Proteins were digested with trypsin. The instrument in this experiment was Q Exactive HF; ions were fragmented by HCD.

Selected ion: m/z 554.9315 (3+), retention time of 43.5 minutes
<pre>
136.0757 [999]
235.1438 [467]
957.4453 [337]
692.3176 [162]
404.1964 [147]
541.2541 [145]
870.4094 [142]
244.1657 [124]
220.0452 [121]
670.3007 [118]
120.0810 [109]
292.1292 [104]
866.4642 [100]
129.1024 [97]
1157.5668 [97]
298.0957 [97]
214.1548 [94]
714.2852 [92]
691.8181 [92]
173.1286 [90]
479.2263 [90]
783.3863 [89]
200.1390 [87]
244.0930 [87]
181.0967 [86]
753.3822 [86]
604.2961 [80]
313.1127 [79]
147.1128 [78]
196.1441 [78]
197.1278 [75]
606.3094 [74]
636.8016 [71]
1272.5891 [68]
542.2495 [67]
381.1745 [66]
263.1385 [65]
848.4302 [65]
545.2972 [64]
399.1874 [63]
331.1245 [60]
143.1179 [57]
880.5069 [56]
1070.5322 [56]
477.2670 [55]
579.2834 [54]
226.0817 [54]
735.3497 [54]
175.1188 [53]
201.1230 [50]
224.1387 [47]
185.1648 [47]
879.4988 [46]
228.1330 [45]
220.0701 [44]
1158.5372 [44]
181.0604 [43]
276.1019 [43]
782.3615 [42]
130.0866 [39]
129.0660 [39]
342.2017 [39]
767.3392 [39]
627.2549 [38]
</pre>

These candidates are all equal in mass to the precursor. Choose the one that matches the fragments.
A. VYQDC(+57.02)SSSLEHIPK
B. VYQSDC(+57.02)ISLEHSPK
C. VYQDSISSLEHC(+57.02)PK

Option C, VYQDSISSLEHC(+57.02)PK. Matched b and y ions stand at 8 for A, 7 for B and 16 for C.

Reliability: 0.99
Annotated peaks: [(147.1128, "y(1)"), (244.1657, "y(2)"), (404.1964, "y(3)"), (541.2541, "y(4)"), (670.3007, "y(5)"), (783.3863, "y(6)"), (870.4094, "y(7)"), (957.4453, "y(8)"), (479.2263, "y(8)²⁺"), (1070.5322, "y(9)"), (1157.5668, "y(10)"), (579.2834, "y(10)²⁺"), (1272.5891, "y(11)"), (636.8016, "y(11)²⁺"), (782.3615, "y(13)²⁺"), (263.1385, "b(2)"), (129.1024, "y(1)-H2O"), (130.0866, "y(1)-NH3"), (691.8181, "y(12)-H2O²⁺"), (692.3176, "y(12)-NH3²⁺"), (235.1438, "a(2)"), (173.1286, "internal SI-CO"), (201.1230, "internal SI"), (244.0930, "internal QD"), (292.1292, "internal YQ"), (298.0957, "internal HC(+57.02)"), (313.1127, "internal QDS-H2O"), (331.1245, "internal QDS"), (136.0757, "Imm-Y")]